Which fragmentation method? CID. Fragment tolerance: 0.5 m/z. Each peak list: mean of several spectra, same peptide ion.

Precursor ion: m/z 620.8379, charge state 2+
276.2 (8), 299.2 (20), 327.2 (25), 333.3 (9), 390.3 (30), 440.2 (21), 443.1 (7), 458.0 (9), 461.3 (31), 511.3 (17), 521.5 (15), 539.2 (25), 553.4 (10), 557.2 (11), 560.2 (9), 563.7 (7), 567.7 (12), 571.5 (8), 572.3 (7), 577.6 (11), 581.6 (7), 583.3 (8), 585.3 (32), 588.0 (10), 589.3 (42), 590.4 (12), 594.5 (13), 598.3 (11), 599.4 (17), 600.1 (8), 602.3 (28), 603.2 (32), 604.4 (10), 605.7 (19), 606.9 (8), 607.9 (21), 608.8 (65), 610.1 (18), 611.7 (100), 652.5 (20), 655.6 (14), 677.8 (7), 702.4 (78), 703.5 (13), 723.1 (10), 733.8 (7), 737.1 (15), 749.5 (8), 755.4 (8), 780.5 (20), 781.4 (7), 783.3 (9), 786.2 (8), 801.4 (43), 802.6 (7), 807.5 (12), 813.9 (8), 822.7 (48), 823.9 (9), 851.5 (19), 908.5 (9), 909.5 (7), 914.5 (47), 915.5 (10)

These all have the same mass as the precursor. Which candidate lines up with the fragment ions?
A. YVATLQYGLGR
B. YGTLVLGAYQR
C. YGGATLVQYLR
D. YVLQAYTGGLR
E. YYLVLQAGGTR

Chosen: E (YYLVLQAGGTR). Matched b and y ions by option: 1 for A, 2 for B, 2 for C, 3 for D and 16 for E.

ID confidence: 99%
Fragment ions:
mz,ion
276.2,y2
333.3,y3
390.3,y4
461.3,y5
589.3,y6
702.4,y7
801.4,y8
914.5,y9
458.0,y9^2
327.2,b2
440.2,b3
652.5,b5
780.5,b6
851.5,b7
908.5,b8
299.2,a2
511.3,a4
539.2,b4 or y10^2
611.7,p-H2O^2
590.4,y6 iso1
703.5,y7 iso1
781.4,b6 iso1
802.6,y8 iso1
915.5,y9 iso1